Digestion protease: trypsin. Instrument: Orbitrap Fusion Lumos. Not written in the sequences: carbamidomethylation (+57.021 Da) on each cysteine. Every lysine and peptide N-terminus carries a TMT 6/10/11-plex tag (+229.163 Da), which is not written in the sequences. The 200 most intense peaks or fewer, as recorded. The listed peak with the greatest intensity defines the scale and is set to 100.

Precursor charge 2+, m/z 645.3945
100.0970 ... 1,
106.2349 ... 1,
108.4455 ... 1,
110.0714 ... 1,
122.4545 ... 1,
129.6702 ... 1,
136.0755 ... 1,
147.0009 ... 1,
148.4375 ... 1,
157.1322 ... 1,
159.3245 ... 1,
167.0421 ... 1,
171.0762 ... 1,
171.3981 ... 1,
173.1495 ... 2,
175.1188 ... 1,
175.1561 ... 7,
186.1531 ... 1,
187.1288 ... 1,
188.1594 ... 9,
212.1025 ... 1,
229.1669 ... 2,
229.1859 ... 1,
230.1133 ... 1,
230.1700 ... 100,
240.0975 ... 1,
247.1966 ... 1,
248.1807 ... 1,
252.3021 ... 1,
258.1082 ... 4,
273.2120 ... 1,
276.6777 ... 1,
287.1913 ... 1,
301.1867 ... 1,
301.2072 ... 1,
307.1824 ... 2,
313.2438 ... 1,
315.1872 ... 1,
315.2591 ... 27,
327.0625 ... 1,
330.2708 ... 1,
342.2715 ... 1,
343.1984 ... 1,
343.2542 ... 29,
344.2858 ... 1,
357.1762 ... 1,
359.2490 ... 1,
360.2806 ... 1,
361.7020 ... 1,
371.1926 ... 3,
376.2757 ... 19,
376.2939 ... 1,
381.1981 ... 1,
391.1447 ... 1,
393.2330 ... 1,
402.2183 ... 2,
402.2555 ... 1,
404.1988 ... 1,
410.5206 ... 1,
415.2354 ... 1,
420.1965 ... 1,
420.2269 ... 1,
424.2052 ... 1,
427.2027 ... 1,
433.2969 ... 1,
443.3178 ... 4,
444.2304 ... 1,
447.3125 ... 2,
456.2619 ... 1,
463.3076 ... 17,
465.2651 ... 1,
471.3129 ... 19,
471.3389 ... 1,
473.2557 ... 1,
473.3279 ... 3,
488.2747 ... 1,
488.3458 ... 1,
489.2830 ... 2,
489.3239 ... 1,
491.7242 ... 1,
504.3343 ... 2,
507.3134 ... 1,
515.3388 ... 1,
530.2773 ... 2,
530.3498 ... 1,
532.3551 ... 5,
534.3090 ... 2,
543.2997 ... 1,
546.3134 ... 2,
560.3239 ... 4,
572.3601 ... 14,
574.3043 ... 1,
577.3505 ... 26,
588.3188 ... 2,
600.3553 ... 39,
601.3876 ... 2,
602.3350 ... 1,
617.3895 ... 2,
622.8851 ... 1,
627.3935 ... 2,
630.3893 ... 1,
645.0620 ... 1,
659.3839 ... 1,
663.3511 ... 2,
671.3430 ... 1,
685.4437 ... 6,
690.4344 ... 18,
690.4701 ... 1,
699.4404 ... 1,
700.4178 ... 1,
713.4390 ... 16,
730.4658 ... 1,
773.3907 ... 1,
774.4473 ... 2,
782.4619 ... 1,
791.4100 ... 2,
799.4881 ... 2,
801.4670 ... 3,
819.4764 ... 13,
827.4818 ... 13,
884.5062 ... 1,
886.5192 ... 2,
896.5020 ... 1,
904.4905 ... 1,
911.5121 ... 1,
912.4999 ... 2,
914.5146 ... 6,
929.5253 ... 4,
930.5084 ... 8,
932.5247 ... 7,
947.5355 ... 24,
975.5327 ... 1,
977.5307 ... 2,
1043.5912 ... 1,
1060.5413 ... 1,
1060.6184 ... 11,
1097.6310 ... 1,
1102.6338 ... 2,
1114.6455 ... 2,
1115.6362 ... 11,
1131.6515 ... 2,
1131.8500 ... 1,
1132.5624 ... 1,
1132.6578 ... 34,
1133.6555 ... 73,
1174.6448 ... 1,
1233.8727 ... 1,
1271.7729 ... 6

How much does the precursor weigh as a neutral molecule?
The value is 1288.774 Da, the product of (m/z − 1.00728) and 2.

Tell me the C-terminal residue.
Lysine, symbol K.

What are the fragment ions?
m/z 376.28: y1 +K
m/z 463.31: y2 +S
m/z 577.35: y3 +N
m/z 690.43: y4 +I
m/z 819.48: y5 +E
m/z 947.54: y6 +Q
m/z 343.25: b1 +I
m/z 471.31: b2 +Q
m/z 600.36: b3 +E
m/z 713.44: b4 +I
m/z 827.48: b5 +N
m/z 914.51: b6 +S
m/z 359.25: y1-NH3
m/z 560.32: y3-NH3
m/z 801.47: y5-H2O
m/z 929.53: y6-H2O
m/z 930.51: y6-NH3
m/z 465.27: y6-H2O 2+
m/z 896.50: b6-H2O
m/z 315.26: a1
m/z 443.32: a2
m/z 572.36: a3
m/z 685.44: a4
m/z 799.49: a5
m/z 886.52: a6
m/z 230.11: QE-CO internal
m/z 240.10: QE-H2O internal
m/z 258.11: QE internal
m/z 357.18: EIN internal
m/z 371.19: QEI internal
m/z 230.17: cleaved tag

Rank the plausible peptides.
- IQEINSK, confident, 99%

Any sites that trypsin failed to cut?
Count: 0.

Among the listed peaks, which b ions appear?
b1, b2, b3, b4, b5 and b6.

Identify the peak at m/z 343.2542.
m/z 343.2542 represents b1, namely the first residue (I), charge 1+.